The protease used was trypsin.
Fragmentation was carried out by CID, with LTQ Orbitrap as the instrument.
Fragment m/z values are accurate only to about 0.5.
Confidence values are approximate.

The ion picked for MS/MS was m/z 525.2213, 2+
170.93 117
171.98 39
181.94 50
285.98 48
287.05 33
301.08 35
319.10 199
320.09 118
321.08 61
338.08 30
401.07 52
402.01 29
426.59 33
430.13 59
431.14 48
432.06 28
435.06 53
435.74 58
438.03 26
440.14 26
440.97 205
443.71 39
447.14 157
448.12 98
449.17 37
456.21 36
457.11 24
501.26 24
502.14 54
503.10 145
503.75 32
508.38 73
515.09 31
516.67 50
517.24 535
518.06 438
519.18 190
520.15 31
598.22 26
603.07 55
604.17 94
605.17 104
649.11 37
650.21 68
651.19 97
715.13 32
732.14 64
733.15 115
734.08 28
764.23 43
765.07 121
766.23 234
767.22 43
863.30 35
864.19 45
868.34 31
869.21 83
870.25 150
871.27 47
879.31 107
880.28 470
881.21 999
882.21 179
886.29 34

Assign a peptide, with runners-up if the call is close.
GIDDMAQHY, 99%

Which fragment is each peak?
- b2, 170.93
- y1, 181.94
- y2-H2O, 301.08
- y2, 319.10
- b4, 401.07
- y3-NH3, 430.13
- y7++, 440.14
- y3, 447.14
- y4-NH3, 501.26
- y6, 764.23
- b8, 868.34
- y7, 879.31

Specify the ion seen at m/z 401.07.
The identity of the m/z 401.07 peak is b4: the first 4 residues (GIDD), charge 1+.